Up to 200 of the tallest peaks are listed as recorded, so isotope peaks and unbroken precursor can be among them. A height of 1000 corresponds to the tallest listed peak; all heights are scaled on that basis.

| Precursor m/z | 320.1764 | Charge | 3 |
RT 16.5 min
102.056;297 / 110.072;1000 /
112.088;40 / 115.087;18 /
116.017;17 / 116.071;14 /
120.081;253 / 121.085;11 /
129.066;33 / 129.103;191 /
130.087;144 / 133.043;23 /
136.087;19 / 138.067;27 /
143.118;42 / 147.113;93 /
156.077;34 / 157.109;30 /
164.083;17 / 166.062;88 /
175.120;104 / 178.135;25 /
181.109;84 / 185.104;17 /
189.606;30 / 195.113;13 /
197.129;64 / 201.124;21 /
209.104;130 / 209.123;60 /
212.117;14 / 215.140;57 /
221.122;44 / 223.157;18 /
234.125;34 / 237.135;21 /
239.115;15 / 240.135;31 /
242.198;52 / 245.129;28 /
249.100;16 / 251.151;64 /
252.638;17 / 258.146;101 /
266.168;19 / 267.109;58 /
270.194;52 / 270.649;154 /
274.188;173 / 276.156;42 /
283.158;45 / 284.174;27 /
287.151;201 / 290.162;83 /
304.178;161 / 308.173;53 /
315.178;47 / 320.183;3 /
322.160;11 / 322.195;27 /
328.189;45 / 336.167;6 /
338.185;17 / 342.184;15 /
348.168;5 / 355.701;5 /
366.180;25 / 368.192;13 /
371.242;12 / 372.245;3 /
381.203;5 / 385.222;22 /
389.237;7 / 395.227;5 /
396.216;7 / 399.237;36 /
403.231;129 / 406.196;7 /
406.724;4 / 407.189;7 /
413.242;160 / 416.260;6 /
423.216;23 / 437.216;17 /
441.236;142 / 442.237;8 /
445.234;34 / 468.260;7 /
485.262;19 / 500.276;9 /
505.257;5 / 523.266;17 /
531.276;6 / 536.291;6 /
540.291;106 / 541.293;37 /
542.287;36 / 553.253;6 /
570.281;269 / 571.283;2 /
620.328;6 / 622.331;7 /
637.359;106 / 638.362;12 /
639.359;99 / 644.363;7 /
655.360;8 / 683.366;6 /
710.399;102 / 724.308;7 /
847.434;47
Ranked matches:
- FRHEIEK (prob. 0.99)
Mods: none
Theoretical neutral mass: 957.5032 Da
Mass error: +4.3 ppm
Explained intensity: 53%
Cleavages seen: 5 of 6
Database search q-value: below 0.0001
Observed mass: 957.507 Da
Labelled peaks: 147.113 [y1]; 276.156 [y2]; 389.237 [y3]; 304.178 [b2]; 441.236 [b3]; 221.122 [b3^2]; 570.281 [b4]; 683.366 [b5]; 342.184 [b5^2]; 129.103 [y1-H2O]; 130.087 [y1-NH3]; 258.146 [y2-H2O]; 500.276 [y4-H2O]; 287.151 [b2-NH3]; 212.117 [b3-H2O^2]; 553.253 [b4-NH3]; 413.242 [a3]; 542.287 [a4]; 239.115 [internal HE-CO]; 249.100 [internal HE-H2O]; 267.109 [internal HE]; 102.056 [immonium E]; 110.072 [immonium H]; 112.088 [immonium R-NH3]; 120.081 [immonium F]; 121.085 [immonium F+i]; 442.237 [b3+i]; 571.283 [b4+i]
Further peaks fit a co-eluting peptide: IHAVHEVR, charge 3, m/z 320.85; its peaks: 175.120 [y1]; 251.151 [b2]; 274.188 [y2]; 403.231 [y3]; 540.291 [y4]; 639.359 [y5]; 710.399 [y6]

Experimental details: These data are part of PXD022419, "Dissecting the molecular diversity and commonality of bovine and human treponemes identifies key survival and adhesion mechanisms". Sample conditions: material: cell pellet. Proteins were digested with trypsin. Analysis was carried out on Q Exactive.